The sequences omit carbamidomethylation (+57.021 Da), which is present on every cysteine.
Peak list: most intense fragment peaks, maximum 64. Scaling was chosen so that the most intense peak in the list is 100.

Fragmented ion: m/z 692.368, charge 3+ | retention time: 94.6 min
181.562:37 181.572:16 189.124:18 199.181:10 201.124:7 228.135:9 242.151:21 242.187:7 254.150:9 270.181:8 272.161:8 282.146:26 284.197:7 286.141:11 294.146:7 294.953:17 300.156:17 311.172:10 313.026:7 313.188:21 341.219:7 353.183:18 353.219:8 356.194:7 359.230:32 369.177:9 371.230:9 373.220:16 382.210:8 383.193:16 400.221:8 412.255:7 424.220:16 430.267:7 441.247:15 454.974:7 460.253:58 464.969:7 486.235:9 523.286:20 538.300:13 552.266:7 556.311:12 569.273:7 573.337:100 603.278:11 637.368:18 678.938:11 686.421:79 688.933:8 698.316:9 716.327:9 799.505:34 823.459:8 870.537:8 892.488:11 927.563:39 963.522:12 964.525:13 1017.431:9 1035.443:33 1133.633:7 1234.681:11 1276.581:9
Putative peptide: EK[+42.0106]WTEFDGLGALIISPTR
Conf.: fairly high, 90%
Close rivals: [+42.0106]-EKWTEFDGLGALIISPTR (very low, 10%)
Positional isomers that this scan does not fully resolve.
Modified residues: acetylation on K2
Elemental formula: C95H147N23O29
Calculated mass: 2074.0735 Da
Intensity explained: 55%
Bonds covered: 12 of 17
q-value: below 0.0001
Identified fragments (first sequence): {"201.124": "int. IS", "228.135": "int. GLG", "242.151": "int. LGA", "272.161": "a2", "282.146": "b2-H2O", "286.141": "int. DGL", "294.146": "b4++", "300.156": "b2", "356.194": "y3-NH3", "373.220": "y3", "460.253": "y4", "486.235": "b3", "556.311": "y5-NH3", "569.273": "b4-H2O", "573.337": "y5", "603.278": "b10++", "686.421": "y6", "698.316": "b5-H2O", "716.327": "b5", "799.505": "y7", "870.537": "y8", "927.563": "y9", "964.525": "y17-H2O++", "1017.431": "b8-H2O", "1035.443": "b8", "1276.581": "b11"}

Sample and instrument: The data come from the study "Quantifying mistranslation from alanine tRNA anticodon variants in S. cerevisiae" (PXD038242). The sample was taken from Saccharomyces cerevisiae. Experimental condition: material: cells; medium: medium lacking leucine and uracil. The sample was digested using trypsin. Fragmentation was carried out by HCD, with Orbitrap Eclipse as the instrument.